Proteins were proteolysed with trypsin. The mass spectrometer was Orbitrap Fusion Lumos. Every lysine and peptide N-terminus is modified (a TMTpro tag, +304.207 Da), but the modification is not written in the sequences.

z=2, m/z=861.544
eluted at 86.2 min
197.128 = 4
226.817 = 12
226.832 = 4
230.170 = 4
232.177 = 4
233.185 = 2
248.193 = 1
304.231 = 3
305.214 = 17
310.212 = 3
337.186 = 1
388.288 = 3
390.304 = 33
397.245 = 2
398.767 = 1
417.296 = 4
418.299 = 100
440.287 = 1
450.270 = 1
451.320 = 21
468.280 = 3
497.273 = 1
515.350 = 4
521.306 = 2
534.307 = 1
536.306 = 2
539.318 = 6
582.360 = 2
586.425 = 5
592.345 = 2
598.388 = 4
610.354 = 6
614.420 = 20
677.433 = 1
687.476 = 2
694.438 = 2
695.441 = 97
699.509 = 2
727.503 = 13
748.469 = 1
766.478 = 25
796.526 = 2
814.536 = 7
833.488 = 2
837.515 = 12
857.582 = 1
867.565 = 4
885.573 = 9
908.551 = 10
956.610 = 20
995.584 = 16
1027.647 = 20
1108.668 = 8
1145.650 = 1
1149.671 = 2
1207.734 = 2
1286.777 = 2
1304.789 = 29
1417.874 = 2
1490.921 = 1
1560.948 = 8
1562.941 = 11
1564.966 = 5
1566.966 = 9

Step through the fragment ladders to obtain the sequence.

The precursor's neutral mass is 1721.073 Da, given m/z 861.544 and charge 2+.

In the y series, reading runs from the C-terminus and begins at water plus a proton (19.018):
y1 451.320: +432.302 = K(+304.21)
y2 598.388: +147.068 = F
y3 695.441: +97.053 = P
y4 766.478: +71.037 = A
y5 837.515: +71.037 = A
y6 908.551: +71.036 = A
y7 995.584: +87.033 = S
y8 1108.668: +113.084 = L/I
y9 1207.734: +99.066 = V
y10 1304.789: +97.055 = P
Mass difference, last y ion to MH+: 417.29 = L/I with the terminal +304.21

b series, N-terminal end first, starting from the mass of a proton (1.007):
b1 418.299: +417.292 = L/I with the terminal +304.21
b2 515.350: +97.051 = P
b3 614.420: +99.070 = V
b4 727.503: +113.083 = L/I
b5 814.536: +87.033 = S
b6 885.573: +71.037 = A
b7 956.610: +71.037 = A
b8 1027.647: +71.037 = A
Interval from the last b ion to the full peptide (MH+ less H2O): 676.42 = an open gap

Sequence matched: LPVLSAAAPFK (theoretical mass 1721.074 Da). Telling L from I takes more than these masses.

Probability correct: 99%
Peak identities: PV internal at 197.128, tag ion at 305.214, PVL internal at 310.212, a1 at 390.304, PVLS internal at 397.245, b1 at 418.299, y1 at 451.320, PVLSA internal at 468.280, b2 at 515.350, PVLSAA internal at 539.318, a3 at 586.425, y2 at 598.388, b3 at 614.420, y3-H2O at 677.433, y3 at 695.441, a4 at 699.509, b4 at 727.503, y4-H2O at 748.469, y4 at 766.478, b5-H2O at 796.526, b5 at 814.536, y5 at 837.515, a6 at 857.582, b6-H2O at 867.565, b6 at 885.573, y6 at 908.551, b7 at 956.610, y7 at 995.584, b8 at 1027.647, y8 at 1108.668, y9 at 1207.734, y10-H2O at 1286.777, y10 at 1304.789